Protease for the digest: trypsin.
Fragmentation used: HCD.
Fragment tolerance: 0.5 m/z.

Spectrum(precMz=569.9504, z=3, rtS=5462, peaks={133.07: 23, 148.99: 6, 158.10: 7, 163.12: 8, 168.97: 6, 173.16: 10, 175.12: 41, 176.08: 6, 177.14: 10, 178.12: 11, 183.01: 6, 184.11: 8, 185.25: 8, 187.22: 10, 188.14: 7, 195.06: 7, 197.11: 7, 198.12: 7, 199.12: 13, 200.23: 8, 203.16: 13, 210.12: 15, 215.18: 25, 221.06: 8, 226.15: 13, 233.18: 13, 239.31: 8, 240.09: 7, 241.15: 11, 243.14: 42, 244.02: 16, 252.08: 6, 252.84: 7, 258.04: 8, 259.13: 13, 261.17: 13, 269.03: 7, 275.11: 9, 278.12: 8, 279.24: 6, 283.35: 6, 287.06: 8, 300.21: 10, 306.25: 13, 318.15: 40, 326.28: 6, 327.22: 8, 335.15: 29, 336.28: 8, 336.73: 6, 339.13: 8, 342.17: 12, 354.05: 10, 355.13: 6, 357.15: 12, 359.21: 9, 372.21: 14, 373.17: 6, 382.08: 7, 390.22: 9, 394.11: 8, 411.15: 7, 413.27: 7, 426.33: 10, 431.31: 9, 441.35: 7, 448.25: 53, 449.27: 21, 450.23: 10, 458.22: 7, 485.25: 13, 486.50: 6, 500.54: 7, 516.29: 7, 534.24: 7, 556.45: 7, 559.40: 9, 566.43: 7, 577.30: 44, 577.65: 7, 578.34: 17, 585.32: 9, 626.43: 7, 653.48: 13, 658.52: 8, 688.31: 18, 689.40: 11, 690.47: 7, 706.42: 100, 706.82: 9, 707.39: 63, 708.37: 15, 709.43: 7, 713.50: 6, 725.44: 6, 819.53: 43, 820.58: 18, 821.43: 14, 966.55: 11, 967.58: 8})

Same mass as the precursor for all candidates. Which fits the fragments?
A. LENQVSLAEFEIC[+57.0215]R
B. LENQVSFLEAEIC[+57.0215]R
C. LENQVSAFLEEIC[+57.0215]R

Answer: C, LENQVSAFLEEIC[+57.0215]R. b and y ions with a match: 7 for A, 7 for B and 11 for C.

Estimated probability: 0.99
Assigned peaks: y5+ 706.42, y3+ 448.25, y4+ 577.30, y6+ 819.53, b2+ 243.14, y1+ 175.12, y2-NH3+ 318.15, y2+ 335.15, a2+ 215.18, y3+ isotope 449.27, y5-H2O+ 688.31, y6+ isotope 820.58, b4+ 485.25, b3+ 357.15, y7+ 966.55, y7+ isotope 967.58, y1-NH3+ 158.10